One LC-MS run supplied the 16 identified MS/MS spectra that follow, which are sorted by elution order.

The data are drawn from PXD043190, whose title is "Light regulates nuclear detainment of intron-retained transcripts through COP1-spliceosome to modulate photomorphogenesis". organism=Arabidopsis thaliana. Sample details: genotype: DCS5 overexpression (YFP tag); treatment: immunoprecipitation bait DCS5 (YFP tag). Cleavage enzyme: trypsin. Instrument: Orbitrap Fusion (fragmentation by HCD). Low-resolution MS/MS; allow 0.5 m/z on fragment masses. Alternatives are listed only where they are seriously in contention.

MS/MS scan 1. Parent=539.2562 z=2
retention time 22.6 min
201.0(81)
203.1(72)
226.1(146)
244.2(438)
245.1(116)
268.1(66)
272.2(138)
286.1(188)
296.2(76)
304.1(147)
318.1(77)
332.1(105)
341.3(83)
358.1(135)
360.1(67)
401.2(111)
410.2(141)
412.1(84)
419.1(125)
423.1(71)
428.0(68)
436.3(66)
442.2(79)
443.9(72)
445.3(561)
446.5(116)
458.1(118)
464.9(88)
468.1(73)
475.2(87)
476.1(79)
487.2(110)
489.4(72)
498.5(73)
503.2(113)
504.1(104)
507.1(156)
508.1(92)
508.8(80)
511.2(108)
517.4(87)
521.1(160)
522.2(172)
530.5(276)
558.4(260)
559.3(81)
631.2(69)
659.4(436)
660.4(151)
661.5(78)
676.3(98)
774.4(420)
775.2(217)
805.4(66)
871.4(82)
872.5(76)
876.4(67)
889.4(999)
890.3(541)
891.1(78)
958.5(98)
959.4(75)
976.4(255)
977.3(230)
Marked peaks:
ion	m/z
y2 +PK	244.2
y3 +N	358.1
y4 +S	445.3
y5 +L	558.4
y6 +T	659.4
y7 +D	774.4
y8 +D	889.4
y9 +S	976.4
b3 +TSD	304.1
b4 +D	419.1
y2-H2O	226.1
y8-H2O	871.4
y8-H2O(2+)	436.3
b3-H2O	286.1
b4-H2O	401.2
prec-H2O(2+)	530.5
y4 isotope	446.5
y5 isotope	559.3
y6 isotope	660.4
y7 isotope	775.2
y8 isotope	890.3
Best match: TSDDTLSNPK (0.99)
Mods: none
Measured neutral mass: 1076.498 Da

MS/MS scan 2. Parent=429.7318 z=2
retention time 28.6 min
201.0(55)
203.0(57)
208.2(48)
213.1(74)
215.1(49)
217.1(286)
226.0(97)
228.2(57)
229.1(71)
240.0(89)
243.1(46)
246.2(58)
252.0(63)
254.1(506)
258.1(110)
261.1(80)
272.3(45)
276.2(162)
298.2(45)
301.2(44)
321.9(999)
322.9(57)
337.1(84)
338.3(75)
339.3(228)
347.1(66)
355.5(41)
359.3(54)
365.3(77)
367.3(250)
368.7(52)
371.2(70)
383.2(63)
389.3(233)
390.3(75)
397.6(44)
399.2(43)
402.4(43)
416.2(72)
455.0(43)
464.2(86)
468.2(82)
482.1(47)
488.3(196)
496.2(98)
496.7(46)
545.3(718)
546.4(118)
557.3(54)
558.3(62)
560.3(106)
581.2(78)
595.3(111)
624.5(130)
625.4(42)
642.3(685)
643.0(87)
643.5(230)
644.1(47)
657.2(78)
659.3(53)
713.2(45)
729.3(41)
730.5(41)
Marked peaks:
ion	m/z
y2 +EK	276.2
y3 +I	389.3
y4 +V	488.3
y5 +G	545.3
y6 +P	642.3
y6(2+)	321.9
b2 +DT	217.1
b4 +PG	371.2
y3 isotope	390.3
y5 isotope	546.4
Best match: DTPGVIEK (0.99)
Mods: none
Measured neutral mass: 857.449 Da

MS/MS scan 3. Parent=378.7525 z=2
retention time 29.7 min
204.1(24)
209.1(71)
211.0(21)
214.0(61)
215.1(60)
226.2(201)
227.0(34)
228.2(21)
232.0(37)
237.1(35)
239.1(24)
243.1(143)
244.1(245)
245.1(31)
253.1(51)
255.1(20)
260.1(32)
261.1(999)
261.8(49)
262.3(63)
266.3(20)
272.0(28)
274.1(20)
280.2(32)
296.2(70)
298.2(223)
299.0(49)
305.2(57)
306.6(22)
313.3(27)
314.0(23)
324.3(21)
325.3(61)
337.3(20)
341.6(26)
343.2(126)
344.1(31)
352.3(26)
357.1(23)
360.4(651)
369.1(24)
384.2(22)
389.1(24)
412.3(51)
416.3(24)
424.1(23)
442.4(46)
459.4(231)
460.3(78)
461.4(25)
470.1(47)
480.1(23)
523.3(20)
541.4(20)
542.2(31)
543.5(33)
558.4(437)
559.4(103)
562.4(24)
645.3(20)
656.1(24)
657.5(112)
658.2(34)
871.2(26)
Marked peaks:
ion	m/z
y2 +NK	261.1
y3 +V	360.4
y4 +V	459.4
y5 +V	558.4
y6 +V	657.5
b3 +VVV	298.2
y2-H2O	243.1
y2-NH3	244.1
y3-NH3	343.2
y5-NH3	541.4
y4 isotope	460.3
y5 isotope	559.4
Best match: VVVVVNK (0.99)
Mods: none
Measured neutral mass: 755.490 Da

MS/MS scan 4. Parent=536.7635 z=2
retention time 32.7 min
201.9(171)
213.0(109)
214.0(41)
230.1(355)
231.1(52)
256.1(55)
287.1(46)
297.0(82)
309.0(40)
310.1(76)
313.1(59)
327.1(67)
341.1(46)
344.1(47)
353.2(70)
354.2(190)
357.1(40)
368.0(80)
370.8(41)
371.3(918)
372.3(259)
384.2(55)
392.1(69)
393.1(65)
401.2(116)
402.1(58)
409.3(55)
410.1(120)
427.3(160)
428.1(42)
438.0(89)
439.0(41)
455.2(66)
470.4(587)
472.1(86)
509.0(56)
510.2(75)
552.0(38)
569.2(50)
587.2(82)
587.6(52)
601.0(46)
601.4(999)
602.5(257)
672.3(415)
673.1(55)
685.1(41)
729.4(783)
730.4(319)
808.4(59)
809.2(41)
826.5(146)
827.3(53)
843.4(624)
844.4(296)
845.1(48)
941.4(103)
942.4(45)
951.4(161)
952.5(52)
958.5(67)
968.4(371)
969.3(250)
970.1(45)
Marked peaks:
ion	m/z
y3 +PVR	371.3
y4 +V	470.4
y5 +M	601.4
y6 +A	672.3
y7 +G	729.4
y8 +N	843.4
y9 +D	958.5
b2 +ND	230.1
b3 +N	344.1
b4 +G	401.2
b5 +A	472.1
y2-H2O	256.1
y3-H2O	353.2
y3-NH3	354.2
y8-NH3	826.5
y9-NH3	941.4
b2-NH3	213.0
b3-NH3	327.1
b4-NH3	384.2
b5-NH3	455.2
a2	201.9
y3 isotope	372.3
y5 isotope	602.5
y7 isotope	730.4
y8-NH3 isotope	827.3
y8 isotope	844.4
y9-NH3 isotope	942.4
Best match: NDNGAMVPVR (0.99)
Mods: none
Measured neutral mass: 1071.512 Da

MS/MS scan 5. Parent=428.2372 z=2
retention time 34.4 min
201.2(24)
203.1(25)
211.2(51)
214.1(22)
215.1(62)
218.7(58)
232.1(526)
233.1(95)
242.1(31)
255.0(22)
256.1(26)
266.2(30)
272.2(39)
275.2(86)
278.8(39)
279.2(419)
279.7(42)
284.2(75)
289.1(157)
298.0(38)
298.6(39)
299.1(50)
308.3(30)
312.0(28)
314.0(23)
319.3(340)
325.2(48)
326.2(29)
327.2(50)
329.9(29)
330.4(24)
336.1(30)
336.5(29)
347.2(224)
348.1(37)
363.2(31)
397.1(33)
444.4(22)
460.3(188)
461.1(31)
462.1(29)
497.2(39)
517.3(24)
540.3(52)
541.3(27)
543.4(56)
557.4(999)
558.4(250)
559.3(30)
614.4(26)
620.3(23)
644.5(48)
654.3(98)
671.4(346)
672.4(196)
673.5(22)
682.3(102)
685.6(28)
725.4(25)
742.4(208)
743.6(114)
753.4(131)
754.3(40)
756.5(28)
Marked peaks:
ion	m/z
y2 +GR	232.1
y3 +D	347.2
y4 +I	460.3
y5 +P	557.4
y5(2+)	279.2
y6 +N	671.4
y7 +A	742.4
b3 +LAN	299.1
y2-NH3	215.1
y5-NH3	540.3
y6-NH3	654.3
y7-NH3	725.4
y4 isotope	461.1
y5 isotope	558.4
y6 isotope	672.4
y7 isotope	743.6
Best match: LANPIDGR (0.99)
Mods: none
Measured neutral mass: 854.460 Da

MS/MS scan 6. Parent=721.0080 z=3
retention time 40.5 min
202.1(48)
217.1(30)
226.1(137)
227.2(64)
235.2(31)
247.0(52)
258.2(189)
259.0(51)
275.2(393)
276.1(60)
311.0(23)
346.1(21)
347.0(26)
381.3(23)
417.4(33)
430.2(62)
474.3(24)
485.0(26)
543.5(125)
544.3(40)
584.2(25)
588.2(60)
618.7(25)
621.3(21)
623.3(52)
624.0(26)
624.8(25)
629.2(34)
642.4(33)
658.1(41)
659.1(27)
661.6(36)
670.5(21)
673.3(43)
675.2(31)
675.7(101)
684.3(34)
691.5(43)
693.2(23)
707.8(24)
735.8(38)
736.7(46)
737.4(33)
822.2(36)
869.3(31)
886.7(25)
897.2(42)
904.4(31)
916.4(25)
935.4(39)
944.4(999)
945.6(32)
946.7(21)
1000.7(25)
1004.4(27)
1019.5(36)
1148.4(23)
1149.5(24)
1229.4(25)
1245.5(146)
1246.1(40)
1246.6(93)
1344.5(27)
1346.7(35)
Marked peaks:
ion	m/z
y4	430.2
y5 +L	543.5
y8 +MDD	904.4
y9 +D	1019.5
y10 +E	1148.4
y11 +P	1245.5
y11(2+)	623.3
y13(2+) +PK	735.8
y17(2+)	944.4
y18(3+) +H	675.7
b2 +HH	275.2
b6	691.5
b8 +PK	916.4
b2-NH3	258.2
y5 isotope	544.3
Best match: HHPFTAPKPEDMDDLPSAR (0.99)
Mods: none
Measured neutral mass: 2160.002 Da

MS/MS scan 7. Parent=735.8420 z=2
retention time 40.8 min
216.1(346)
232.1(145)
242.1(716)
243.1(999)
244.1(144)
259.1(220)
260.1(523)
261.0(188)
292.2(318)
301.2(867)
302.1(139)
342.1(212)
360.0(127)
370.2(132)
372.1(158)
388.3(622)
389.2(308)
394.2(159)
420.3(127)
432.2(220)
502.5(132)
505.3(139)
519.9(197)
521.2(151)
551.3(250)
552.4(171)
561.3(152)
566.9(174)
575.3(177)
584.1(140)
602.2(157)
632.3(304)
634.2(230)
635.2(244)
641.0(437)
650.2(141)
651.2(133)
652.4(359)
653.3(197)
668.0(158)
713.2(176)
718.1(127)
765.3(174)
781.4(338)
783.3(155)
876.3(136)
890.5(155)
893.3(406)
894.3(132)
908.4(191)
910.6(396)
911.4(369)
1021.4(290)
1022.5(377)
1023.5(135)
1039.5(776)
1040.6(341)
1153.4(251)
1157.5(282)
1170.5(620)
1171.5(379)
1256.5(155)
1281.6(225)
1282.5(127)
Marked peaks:
ion	m/z
y2 +QL	260.1
y3 +K	388.3
y4 +Y	551.3
y5 +T	652.4
y6 +E	781.4
y7 +E	910.6
y8 +E	1039.5
y9 +M	1170.5
b3 +TAQ	301.2
b4 +M	432.2
b5 +E	561.3
y2-H2O	242.1
y2-NH3	243.1
y3-H2O	370.2
y8-H2O	1021.4
y10-NH3	1281.6
y5 isotope	653.3
y8 isotope	1040.6
y9 isotope	1171.5
y10-NH3 isotope	1282.5
Best match: TAQMEEETYKQL (0.99)
Mods: none
Measured neutral mass: 1469.669 Da

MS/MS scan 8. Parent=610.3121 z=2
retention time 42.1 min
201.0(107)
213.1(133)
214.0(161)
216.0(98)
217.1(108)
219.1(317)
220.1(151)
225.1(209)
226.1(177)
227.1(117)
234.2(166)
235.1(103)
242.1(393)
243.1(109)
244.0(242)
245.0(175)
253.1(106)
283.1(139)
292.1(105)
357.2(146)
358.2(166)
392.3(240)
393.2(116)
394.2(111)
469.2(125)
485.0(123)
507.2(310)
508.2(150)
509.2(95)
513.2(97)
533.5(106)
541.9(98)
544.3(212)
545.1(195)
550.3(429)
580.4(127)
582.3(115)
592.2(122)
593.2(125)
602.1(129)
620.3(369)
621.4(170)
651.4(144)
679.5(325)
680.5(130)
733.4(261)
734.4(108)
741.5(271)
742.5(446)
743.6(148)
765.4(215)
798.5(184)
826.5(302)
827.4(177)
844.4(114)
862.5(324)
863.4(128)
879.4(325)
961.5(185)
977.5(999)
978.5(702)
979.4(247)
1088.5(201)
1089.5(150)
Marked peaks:
ion	m/z
y2 +SK	234.2
y4 +SA	392.3
y5 +D	507.2
y6 +L	620.3
y7 +L	733.4
y8 +E	862.5
y9 +D	977.5
b2 +LQ	242.1
b3 +D	357.2
y8-H2O	844.4
y10-NH3	1088.5
b2-NH3	225.1
b4-NH3	469.2
b5-NH3	582.3
y6 isotope	621.4
y7 isotope	734.4
y8 isotope	863.4
y9 isotope	978.5
y10-NH3 isotope	1089.5
Best match: LQDELLDSASK via the M+1 peak (0.90)
Mods: none
Measured neutral mass: 1218.610 Da (M+1 peak)

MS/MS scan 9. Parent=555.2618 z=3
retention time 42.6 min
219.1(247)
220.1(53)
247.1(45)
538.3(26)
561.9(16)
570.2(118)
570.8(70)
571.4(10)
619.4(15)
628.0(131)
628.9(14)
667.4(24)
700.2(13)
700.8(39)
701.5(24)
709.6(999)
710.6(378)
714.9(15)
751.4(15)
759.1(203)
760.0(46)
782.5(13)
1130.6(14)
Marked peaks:
ion	m/z
y4	538.3
y5 +E	667.4
y6 +D	782.5
y9(2+) +NSR	570.2
y10(2+) +D	628.0
y11(2+) +Y	709.6
y12(2+) +V	759.1
b2 +FV	247.1
a2	219.1
Best match: FVYDNSRDESYLR (0.99)
Mods: none
Measured neutral mass: 1662.764 Da

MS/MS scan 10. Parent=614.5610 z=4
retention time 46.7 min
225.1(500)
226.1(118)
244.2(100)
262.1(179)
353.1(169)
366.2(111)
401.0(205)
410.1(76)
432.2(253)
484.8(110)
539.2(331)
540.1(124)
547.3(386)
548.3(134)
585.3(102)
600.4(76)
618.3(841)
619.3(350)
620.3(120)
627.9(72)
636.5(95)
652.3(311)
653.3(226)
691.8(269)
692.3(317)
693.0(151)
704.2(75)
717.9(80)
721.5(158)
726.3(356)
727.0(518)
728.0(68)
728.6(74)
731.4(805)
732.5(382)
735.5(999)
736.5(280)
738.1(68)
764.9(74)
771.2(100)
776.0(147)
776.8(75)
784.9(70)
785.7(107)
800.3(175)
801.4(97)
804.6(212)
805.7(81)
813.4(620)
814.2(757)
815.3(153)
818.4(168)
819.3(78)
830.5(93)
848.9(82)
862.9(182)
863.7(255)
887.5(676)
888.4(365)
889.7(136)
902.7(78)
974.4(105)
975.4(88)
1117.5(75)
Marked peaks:
ion	m/z
y2 +DK	262.1
y4 +GI	432.2
y5 +D	547.3
y6 +A	618.3
y7 +I	731.4
y8 +V	830.5
y9 +G	887.5
y17(2+)	902.7
b2 +SH	225.1
b3 +Q	353.1
b4 +G	410.1
b5 +E	539.2
b6 +I	652.3
b11(2+)	627.9
b12(2+) +Q	691.8
b13(2+) +S	735.5
b14(2+) +V	784.9
b15(2+) +G	813.4
b16(2+) +V	862.9
y2-H2O	244.2
y6-H2O	600.4
b14-H2O(2+)	776.0
y7(2+) or b7-H2O(2+)	366.2
b5 isotope	540.1
y5 isotope	548.3
y6 isotope	619.3
y7 isotope	732.5
y9 isotope	888.4
Best match: SHQGEIPYREGQSVGVIADGIDK (0.99)
Mods: none
Measured neutral mass: 2454.215 Da

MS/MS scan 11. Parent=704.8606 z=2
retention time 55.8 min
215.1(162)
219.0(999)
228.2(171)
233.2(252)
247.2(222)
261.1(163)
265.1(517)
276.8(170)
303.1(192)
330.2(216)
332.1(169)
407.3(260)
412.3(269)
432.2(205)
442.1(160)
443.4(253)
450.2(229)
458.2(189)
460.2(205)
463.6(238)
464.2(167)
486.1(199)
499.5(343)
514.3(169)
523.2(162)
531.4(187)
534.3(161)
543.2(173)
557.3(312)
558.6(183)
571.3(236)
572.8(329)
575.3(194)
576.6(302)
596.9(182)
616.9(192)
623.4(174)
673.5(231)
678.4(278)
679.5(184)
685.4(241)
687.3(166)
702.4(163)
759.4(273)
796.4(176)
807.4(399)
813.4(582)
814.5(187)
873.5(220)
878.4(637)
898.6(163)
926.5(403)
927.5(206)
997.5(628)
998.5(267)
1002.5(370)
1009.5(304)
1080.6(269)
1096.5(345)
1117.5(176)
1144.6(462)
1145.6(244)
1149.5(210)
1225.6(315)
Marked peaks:
ion	m/z
y2 +VF	265.1
y3 +M[Oxidation]	412.3
b2 +VK	228.2
b4 +EE	486.1
b5 +A	557.3
b6 +Q	685.4
b7 +Q	813.4
b7(2+)	407.3
b8 +L	926.5
b9 +A	997.5
b9(2+)	499.5
b10 +M[Oxidation]	1144.6
b10(2+)	572.8
y2-H2O	247.2
b7-NH3	796.4
b11-H2O	1225.6
a4	458.2
b7 isotope	814.5
b8 isotope	927.5
b9 isotope	998.5
b10 isotope	1145.6
Best match: VKEEAQQLAM[Oxidation]VF (0.99)
Mods: oxidation on M10
Measured neutral mass: 1407.707 Da

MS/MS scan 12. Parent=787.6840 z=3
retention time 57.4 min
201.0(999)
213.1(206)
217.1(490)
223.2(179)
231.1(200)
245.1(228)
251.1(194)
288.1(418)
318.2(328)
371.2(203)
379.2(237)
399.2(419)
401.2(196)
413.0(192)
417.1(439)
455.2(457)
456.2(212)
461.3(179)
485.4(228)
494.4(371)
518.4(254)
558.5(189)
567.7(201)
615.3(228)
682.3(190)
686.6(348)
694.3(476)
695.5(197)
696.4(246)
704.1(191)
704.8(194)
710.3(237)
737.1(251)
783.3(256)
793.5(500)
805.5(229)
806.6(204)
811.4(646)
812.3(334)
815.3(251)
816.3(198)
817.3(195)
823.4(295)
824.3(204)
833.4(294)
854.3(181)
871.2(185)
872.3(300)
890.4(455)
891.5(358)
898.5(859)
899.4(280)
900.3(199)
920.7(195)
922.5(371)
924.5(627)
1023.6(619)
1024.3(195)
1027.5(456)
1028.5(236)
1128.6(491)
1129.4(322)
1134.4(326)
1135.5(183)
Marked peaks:
ion	m/z
y3 +IVS	318.2
y4 +H	455.2
y6 +IQ	696.4
y7 +D	811.4
y8 +S	898.5
y9 +E	1027.5
y10 +T	1128.6
y17(2+)	922.5
b2 +AE	201.0
b3 +S	288.1
b4 +E	417.1
b9	890.4
b11 +PM[Oxidation]	1134.4
b11(2+)	567.7
b8-H2O	815.3
b9-H2O	872.3
b8 or b16(2+)	833.4
y7 isotope	812.3
y8 isotope	899.4
y9 isotope	1028.5
y10 isotope	1129.4
b11 isotope	1135.5
Best match: AESETGEEGPM[Oxidation]VTESDIQHIVS (0.99)
Mods: oxidation on M11
Measured neutral mass: 2360.030 Da

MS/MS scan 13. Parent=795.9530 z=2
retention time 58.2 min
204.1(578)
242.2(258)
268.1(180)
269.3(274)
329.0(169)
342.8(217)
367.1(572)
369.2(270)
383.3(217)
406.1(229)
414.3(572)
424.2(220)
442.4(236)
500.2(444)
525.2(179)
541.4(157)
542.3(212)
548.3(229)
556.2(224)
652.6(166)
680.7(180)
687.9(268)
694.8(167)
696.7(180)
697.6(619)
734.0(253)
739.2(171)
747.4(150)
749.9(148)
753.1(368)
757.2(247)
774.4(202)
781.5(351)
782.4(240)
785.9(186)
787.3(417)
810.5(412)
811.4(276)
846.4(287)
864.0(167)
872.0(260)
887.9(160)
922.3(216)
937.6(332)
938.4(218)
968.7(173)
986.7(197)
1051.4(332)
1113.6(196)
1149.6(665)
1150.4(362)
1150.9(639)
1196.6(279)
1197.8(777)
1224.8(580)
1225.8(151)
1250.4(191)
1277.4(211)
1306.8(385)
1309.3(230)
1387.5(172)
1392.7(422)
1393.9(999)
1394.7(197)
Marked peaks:
ion	m/z
y2 +GK	204.1
y3 +Y	367.1
y7	781.5
y8 +R	937.6
y10 +VL	1149.6
y13 +SGV	1392.7
y14(2+) +T	747.4
b5	442.4
b6 +V	541.4
b8 +LR	810.5
b12	1224.8
b3-H2O	268.1
b5-H2O	424.2
a5	414.3
prec-H2O(2+)	787.3
b8 isotope	811.4
y8 isotope	938.4
b12 isotope	1225.8
Best match: PTSGVVLRPGFIYGK (0.99)
Mods: none
Measured neutral mass: 1589.891 Da

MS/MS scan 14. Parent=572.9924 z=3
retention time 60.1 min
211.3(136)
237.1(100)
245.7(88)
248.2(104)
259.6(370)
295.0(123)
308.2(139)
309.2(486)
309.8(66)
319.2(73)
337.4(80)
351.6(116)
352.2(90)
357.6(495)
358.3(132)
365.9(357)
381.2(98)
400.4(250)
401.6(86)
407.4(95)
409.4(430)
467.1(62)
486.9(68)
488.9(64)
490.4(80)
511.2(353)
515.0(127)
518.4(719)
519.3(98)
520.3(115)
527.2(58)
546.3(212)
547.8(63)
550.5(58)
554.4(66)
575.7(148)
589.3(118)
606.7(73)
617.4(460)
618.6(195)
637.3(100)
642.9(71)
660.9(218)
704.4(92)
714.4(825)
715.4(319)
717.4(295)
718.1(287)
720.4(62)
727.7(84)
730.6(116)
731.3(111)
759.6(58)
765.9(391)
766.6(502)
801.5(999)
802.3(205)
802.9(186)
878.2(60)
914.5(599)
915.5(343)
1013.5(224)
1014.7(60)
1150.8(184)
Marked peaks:
ion	m/z
y2 +TK	248.2
y3 +A	319.2
y6 +GGL	546.3
y7 +A	617.4
y7(2+)	309.2
y8 +P	714.4
y10 +IS	914.5
y11 +V	1013.5
y12(2+) +H	575.7
y14(2+) +GL	660.9
y15(2+) +L	717.4
y16(2+) +P	765.9
y16(3+)	511.2
b7	704.4
y9 or y17(2+)	801.5
y7 isotope	618.6
y8 isotope	715.4
y10 isotope	915.5
y11 isotope	1014.7
Best match: DAPLGLHVISPAGGLATK (0.99)
Mods: none
Measured neutral mass: 1715.955 Da

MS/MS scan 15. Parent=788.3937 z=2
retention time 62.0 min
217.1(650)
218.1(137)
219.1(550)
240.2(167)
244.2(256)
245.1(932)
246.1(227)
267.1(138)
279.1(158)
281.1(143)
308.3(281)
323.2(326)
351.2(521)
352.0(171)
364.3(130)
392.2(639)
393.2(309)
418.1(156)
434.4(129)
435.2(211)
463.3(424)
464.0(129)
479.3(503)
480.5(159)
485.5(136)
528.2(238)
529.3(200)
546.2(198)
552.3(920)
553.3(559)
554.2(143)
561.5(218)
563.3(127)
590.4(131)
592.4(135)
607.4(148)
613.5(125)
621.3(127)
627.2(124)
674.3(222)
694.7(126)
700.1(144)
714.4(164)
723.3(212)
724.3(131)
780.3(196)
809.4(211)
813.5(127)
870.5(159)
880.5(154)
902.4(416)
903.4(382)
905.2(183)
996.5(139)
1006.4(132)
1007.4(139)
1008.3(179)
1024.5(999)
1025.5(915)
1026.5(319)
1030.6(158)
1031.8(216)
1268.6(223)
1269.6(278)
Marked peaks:
ion	m/z
y3 +FAA	308.3
y5 +PF	552.3
y9	902.4
y10 +K	1030.6
b5	418.1
b6 +Q	546.2
b7 +K	674.3
b10(2+) +PGP	463.3
b11 +V	1024.5
b13 +PF	1268.6
b6-H2O	528.2
b11-H2O	1006.4
b11-NH3	1007.4
a11	996.5
Best match: GSASDQKPGPVPFFAA (0.85)
Mods: none
Measured neutral mass: 1574.773 Da

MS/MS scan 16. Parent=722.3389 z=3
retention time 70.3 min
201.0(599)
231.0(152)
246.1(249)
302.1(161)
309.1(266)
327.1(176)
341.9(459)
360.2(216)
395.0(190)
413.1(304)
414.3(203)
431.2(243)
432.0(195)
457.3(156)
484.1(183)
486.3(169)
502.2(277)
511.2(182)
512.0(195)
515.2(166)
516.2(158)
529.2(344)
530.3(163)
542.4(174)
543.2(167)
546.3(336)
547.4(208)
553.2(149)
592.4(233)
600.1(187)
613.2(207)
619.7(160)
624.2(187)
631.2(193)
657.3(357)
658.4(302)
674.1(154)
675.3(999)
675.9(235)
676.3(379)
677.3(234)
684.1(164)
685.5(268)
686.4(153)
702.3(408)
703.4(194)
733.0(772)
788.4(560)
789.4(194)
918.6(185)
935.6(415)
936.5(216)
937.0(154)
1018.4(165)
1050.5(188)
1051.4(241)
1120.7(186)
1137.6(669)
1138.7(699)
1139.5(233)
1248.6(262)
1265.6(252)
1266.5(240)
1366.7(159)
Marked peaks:
ion	m/z
y2 +VK	246.1
y4 +NW	546.3
y5 +E	675.3
y6 +I	788.4
y6(2+)	395.0
y7 +F	935.6
y8 +D	1050.5
y9 +S	1137.6
y10 +Q	1265.6
y11 +T	1366.7
y11(2+)	684.1
y16(2+)	918.6
b2 +SI	201.0
b6	631.2
b7 +A	702.3
b10(2+) +PTQ	515.2
y5-H2O	657.3
y10-NH3	1248.6
b6-H2O	613.2
a3	302.1
b7 isotope	703.4
y6 isotope	789.4
y7 isotope	936.5
y10 isotope	1266.5
Best match: SIEDDAAPTQSDFIENWVK (0.99)
Mods: none
Measured neutral mass: 2163.995 Da